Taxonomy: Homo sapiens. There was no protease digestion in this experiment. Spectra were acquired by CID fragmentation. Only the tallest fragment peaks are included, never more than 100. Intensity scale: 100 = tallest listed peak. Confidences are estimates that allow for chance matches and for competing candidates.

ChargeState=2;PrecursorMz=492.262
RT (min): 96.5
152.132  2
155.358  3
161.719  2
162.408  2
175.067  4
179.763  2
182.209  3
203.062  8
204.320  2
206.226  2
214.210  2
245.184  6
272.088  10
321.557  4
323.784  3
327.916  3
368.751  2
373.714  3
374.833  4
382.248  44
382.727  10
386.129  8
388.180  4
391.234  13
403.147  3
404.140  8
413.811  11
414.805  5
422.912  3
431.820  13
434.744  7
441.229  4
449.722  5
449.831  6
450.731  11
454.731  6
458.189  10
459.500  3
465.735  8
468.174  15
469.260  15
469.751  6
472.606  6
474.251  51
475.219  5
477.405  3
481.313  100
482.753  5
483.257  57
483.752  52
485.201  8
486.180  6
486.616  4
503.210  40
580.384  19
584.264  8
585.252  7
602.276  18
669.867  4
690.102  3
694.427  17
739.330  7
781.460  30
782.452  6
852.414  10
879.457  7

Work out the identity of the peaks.
203.062 -> b2; 245.184 -> y2; 272.088 -> b3-H2O; 382.248 -> y3; 386.129 -> b4-H2O; 388.180 -> internal-SSNV; 391.234 -> y7++; 404.140 -> b4; 434.744 -> y8++; 481.313 -> y4; 483.257 -> prec-H2O++; 483.752 -> prec-NH3++; 485.201 -> b5-H2O; 486.180 -> b5-NH3; 503.210 -> b5; 580.384 -> y5; 584.264 -> b6-H2O; 585.252 -> b6-NH3; 602.276 -> b6; 694.427 -> y6; 739.330 -> b7; 781.460 -> y7; 852.414 -> b8

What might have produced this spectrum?
DSSNVVHLI [secure, 99%]